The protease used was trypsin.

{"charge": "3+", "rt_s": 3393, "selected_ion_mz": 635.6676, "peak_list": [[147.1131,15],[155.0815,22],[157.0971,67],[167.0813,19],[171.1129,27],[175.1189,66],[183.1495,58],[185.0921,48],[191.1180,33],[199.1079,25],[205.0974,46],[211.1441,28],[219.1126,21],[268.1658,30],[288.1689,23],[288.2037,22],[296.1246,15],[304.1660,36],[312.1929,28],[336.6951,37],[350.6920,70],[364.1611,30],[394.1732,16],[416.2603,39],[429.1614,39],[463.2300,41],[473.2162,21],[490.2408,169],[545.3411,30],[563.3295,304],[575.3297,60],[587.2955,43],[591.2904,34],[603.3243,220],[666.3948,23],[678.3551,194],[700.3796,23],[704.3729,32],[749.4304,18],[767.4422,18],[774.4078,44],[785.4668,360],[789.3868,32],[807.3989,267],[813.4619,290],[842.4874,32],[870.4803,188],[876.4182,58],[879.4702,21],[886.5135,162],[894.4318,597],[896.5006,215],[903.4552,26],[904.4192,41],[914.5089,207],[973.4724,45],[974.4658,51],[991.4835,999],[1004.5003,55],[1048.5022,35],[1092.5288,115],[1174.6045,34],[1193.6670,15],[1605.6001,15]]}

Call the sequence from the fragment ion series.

Precursor record: m/z 635.6676 | charge 3+ | neutral mass 1903.981 Da.

y ladder from the C-terminus, baseline water + proton = 19.018:
y1 175.1189: +156.1011 = R
y2 288.2037: +113.0848 = L/I
y3 416.2603: +128.0566 = Q
y4 563.3295: +147.0692 = F
y5 678.3551: +115.0256 = D
y6 807.3989: +129.0438 = E
y7 894.4318: +87.0329 = S
y8 991.4835: +97.0517 = P
y9 1092.5288: +101.0453 = T
Last y -> MH+ (whole peptide): 812.46 = a gap that this step does not resolve

b ladder from the N-terminus, baseline proton = 1.007:
b2 219.1126: +218.1053 = a gap (could be A + F, in either order)
b4 490.2408: +271.1282 = a gap (could be D + R, in either order)
b5 603.3243: +113.0835 = L/I
b6 700.3796: +97.0553 = P
b7 813.4619: +113.0823 = L/I
b8 914.5089: +101.0470 = T

The steps fix (218.1053 Da)(271.1282 Da)LPLTPSEDFQLR, where a mass stands for residues that they leave open. Leu and Ile weigh the same, so both are written L.

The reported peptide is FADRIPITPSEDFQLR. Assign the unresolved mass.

218.1053 = FA (calculated 218.106)
271.1282 = DR (calculated 271.128)
Total: 1903.979 Da calculated, 1903.981 Da from the precursor.

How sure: secure
Peak labels: 175.1189 y1 | 288.2037 y2 | 416.2603 y3 | 563.3295 y4 | 678.3551 y5 | 807.3989 y6 | 894.4318 y7 | 991.4835 y8 | 1092.5288 y9 | 879.4702 y15^2 | 219.1126 b2 | 490.2408 b4 | 603.3243 b5 | 700.3796 b6 | 350.6920 b6^2 | 813.4619 b7 | 914.5089 b8 | 789.3868 y6-H2O | 876.4182 y7-H2O | 973.4724 y8-H2O | 974.4658 y8-NH3 | 473.2162 b4-NH3 | 896.5006 b8-H2O | 191.1180 a2 | 575.3297 a5 | 785.4668 a7 | 886.5135 a8 | 157.0971 internal PS-CO | 167.0813 internal PS-H2O | 171.1129 internal TP-CO | 183.1495 internal IP-CO | 185.0921 internal PS | 199.1079 internal TP | 211.1441 internal IP | 312.1929 internal PIT | 429.1614 internal PSED
Further peaks fit a co-eluting peptide: FGVLPEHVPTVGC(+57.02)LKPGIVAVTENDGNVKK, charge 5, m/z 635.75; its peaks: 147.1131 y1 | 205.0974 b2 | 304.1660 b3 | 545.3411 y5 | 774.4078 y7 | 903.4552 y8 | 1004.5003 y9 | 1174.6045 y11